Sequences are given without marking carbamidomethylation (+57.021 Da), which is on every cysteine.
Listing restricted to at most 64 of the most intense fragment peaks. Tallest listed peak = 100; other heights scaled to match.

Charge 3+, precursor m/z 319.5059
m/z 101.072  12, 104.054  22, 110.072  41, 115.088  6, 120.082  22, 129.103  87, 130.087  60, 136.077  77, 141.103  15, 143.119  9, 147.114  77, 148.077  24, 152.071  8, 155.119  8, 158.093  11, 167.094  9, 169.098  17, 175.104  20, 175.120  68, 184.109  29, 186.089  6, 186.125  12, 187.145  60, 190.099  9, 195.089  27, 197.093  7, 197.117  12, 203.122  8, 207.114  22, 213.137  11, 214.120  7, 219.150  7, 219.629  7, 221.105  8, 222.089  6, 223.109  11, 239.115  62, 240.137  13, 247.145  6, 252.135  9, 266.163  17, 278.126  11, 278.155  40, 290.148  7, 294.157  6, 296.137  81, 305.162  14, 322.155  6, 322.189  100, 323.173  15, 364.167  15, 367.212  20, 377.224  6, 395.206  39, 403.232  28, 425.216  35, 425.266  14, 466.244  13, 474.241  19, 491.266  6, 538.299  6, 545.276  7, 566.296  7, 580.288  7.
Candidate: THGVANVMK
Conf.: high
Modified residues: none
Chemical formula: C40H69N13O12S
Precursor error: +5.1 ppm
Explained intensity: 43%
From protein: Lanosterol 14-alpha demethylase (ERG11, P10613)
Location: 182-190
Neutral mass: 955.496 Da
Order taken from the database: T1-H2
Peak assignments: 104.054 [imm(M)], 110.072 [imm(H)], 129.103 [y(1)-H2O], 130.087 [y(1)-NH3], 147.114 [y(1)], 221.105 [b(2)-H2O], 239.115 [b(2)], 240.137 [y(7)(3+)], 278.126 [b(3)-H2O], 278.155 [y(2)], 294.157 [internal-HGV], 296.137 [b(3)], 367.212 [a(4)], 377.224 [y(3)], 395.206 [b(4)], 466.244 [b(5)], 474.241 [y(4)-NH3], 491.266 [y(4)], 545.276 [y(5)-NH3], 580.288 [b(6)]

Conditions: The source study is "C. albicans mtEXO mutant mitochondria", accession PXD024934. Sample organism: Candida albicans. The sample: material: isolated mitochondria; extract: FASP trypsin digest. Proteins were digested with trypsin. Setup: LTQ Orbitrap Elite, HCD.